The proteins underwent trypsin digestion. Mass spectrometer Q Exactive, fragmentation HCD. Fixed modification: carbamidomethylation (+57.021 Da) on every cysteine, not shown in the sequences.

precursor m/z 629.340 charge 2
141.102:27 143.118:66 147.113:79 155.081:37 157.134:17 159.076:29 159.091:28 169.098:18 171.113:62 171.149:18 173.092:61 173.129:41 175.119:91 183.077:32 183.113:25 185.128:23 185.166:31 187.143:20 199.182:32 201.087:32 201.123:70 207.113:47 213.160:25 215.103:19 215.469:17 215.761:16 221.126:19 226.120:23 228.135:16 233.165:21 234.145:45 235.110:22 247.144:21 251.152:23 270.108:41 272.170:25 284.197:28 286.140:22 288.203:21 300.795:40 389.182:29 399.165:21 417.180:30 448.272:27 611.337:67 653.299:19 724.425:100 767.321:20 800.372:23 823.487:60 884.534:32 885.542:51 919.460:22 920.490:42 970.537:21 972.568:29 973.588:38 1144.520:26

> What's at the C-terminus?
K, that is, lysine.

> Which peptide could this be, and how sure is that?
EASFVLYTISK
Conf.: 0.99
Other candidates: -

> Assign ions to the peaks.
y1: 147.113
a2: 173.092
b2-H2O: 183.077
b2: 201.087
y2: 234.145
b3-H2O: 270.108
b4-H2O: 417.180
y4: 448.272
y5: 611.337
y6: 724.425
y7: 823.487

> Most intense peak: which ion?
m/z 724.425 is identified as y6, representing the last 6 residues (LYTISK), charge 1+.